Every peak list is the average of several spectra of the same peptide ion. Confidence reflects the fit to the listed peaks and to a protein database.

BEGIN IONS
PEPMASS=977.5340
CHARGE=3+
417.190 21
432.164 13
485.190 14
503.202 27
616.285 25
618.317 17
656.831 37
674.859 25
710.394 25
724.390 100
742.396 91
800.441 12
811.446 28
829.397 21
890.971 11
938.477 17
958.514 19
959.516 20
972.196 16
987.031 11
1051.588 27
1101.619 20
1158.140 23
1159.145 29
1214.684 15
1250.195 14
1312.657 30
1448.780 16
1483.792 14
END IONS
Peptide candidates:
#1 SDASAALNVGVLHLVPTLDVFPLLEDPK [high, 90%]
Formula: C134H216N32O41; Theoretical neutral mass: 2929.5801 Da; Share of listed intensity explained: 68%; Bonds covered: 9 of 27
Interpreted peaks:
mz,ion
432.164,b5
485.190,b6-H2O
503.202,b6
616.285,b7
618.317,b13++
674.859,b14++
724.390,b15++
742.396,y13++
811.446,y7
829.397,b9
958.514,y8
959.516,y8 isotope
987.031,b20++
1051.588,y19++
1158.140,y21++
1214.684,y22++
1250.195,y23++
1483.792,y13

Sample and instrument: The specimen is from Zea mays. For these spectra the fragmentation method was CID.